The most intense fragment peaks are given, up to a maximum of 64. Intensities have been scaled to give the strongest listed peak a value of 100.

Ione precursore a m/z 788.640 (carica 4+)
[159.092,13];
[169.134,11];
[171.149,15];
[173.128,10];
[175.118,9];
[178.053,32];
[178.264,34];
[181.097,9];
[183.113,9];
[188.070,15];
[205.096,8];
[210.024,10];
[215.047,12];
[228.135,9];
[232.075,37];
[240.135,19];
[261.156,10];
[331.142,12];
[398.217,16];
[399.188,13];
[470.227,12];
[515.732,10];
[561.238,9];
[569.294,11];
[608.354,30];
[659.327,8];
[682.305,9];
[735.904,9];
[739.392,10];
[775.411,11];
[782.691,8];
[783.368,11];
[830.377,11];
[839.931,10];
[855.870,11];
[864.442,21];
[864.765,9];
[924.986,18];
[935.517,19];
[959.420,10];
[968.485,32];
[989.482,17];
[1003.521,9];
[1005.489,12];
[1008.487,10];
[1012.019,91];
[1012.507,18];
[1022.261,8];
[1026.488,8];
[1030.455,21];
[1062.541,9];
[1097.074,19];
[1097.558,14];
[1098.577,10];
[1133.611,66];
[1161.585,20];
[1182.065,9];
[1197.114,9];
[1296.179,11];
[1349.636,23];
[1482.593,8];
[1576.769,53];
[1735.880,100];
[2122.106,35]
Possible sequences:
1. AC(+57.02)VTEPTAEAVSSIGENSSKPTPVMPIHNK, probability 99%
Modified residues: carbamidomethylation on C2; Molecular formula: C133H219N37O47S2; Monoisotopic mass: 3150.5325 Da; Share of listed intensity explained: 55%; Bond coverage: 18 of 29; Measured neutral mass: 3150.531 Da; Termini: one end was not made by the enzyme
Peak assignments:
- 261.156: y2
- 398.217: y3
- 608.354: y5
- 739.392: y6
- 935.517: y8
- 1133.611: y10
- 775.411: y14++
- 839.931: y15++
- 1735.880: y16
- 924.986: y17++
- 1012.019: y19++
- 2122.106: y20
- 1097.074: y21++
- 1161.585: y22++
- 1197.114: y23++
- 1296.179: y25++
- 864.442: y25+++
- 232.075: b2
- 331.142: b3
- 561.238: b5
- 830.377: b8
- 959.420: b9
- 1030.455: b10
- 1003.521: y19-NH3++
- 399.188: int EPTA
- 470.227: int PTAEA
- 569.294: int PTAEAV

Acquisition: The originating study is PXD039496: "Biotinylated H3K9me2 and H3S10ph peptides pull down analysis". Taxon: Mus musculus. The sample: strain: EGFP-SSC cell line; material: spermatogonial stem cell lysate; treatment: H3S10ph peptide bait; time: 48 h differentiation co-culture; extract: biotin-streptavidin peptide pull-down, on-bead digest. Digest: trypsin. What were the spectra measured on? Orbitrap Fusion Lumos. Fragment peaks have been charge-reduced to 1+ wherever their charge could be determined.